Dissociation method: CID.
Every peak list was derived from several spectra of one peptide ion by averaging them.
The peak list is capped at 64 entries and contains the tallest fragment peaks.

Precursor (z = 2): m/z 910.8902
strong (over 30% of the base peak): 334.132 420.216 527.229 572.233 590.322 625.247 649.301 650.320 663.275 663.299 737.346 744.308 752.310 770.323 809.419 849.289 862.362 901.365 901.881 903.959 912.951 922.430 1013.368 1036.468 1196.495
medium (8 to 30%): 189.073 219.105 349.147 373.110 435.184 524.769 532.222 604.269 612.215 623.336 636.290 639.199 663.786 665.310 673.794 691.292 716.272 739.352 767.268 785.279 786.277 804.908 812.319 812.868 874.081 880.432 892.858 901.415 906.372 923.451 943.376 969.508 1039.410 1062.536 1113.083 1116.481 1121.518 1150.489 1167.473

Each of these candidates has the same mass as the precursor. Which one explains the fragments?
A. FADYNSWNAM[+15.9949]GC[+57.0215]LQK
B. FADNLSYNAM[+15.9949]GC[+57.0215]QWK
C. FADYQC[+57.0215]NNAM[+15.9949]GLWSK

The answer is FADYQC[+57.0215]NNAM[+15.9949]GLWSK, option C. Tally of matched b and y ions: 3 for A, 3 for B and 12 for C.

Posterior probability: 99%
Assignments: 420.216 y3; 590.322 y5; 737.346 y6; 922.430 y8; 1036.468 y9; 1196.495 y10; 744.308 y12++; 219.105 b2; 334.132 b3; 625.247 b5; 785.279 b6; 1013.368 b8; 767.268 b6-H2O; 901.881 p-H2O++